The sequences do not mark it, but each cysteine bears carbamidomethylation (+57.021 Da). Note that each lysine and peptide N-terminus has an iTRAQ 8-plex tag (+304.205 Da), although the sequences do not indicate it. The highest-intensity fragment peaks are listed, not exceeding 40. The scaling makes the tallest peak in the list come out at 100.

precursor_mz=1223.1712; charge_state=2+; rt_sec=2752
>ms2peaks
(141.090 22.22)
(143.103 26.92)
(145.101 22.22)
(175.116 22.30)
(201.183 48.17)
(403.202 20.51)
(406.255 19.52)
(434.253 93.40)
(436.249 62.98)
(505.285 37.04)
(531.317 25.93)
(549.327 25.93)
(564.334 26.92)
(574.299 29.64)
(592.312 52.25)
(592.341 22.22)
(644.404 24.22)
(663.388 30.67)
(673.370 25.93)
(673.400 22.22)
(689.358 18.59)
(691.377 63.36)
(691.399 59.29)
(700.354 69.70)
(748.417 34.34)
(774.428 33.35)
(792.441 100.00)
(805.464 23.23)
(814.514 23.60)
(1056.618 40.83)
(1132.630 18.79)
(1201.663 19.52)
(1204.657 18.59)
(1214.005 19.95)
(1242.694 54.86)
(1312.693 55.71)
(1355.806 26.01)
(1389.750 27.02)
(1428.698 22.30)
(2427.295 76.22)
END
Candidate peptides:
1) EASVTPSNLWGGQGLLGVSIR: 0.99
Mods: only the fixed ones
Molecular formula: C101[13C]7H177N30[15N]O33
Calculated mass: 2444.3330 Da
Mass error: -2.1 ppm
Bonds covered: 11 of 20
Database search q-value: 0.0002
Source protein: Golgi reassembly-stacking protein 2 (Gorasp2, Q99JX3)
Location: 81-101
Observed mass: 2444.328 Da
Order taken from the database: S3-V4, P6-N8, G11-Q13, G14-L15, G17-I20
Annotated peaks: 175.116 [y1]; 406.255 [a1]; 434.253 [b1]; 505.285 [b2]; 531.317 [y5]; 564.334 [a3]; 644.404 [y6]; 673.370 [b4-H2O]; 691.399 [b4]; 774.428 [b5-H2O]; 792.441 [b5]; 814.514 [y8]; 1056.618 [y11]; 1242.694 [y12]; 1355.806 [y13]; 1389.750 [b10]

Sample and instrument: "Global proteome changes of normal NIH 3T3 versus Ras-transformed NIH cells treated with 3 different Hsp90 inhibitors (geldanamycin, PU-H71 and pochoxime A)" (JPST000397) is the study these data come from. The sample originates from Mus musculus. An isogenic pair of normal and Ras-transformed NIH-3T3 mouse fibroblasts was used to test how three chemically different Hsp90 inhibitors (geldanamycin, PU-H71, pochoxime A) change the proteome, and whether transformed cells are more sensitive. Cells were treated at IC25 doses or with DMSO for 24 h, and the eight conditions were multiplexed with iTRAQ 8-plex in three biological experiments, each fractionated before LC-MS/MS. Conditions of this sample: material: cultured fibroblast cells; time: 24 h treatment; medium: DMEM with 10% fetal bovine serum; mixed in run: normal NIH-3T3 and Ras-transformed NIH-3T3 cells treated with vehicle (DMSO), geldanamycin, PU-H71 or pochoxime A. The protease used was trypsin. Spectrometer: TripleTOF 5600.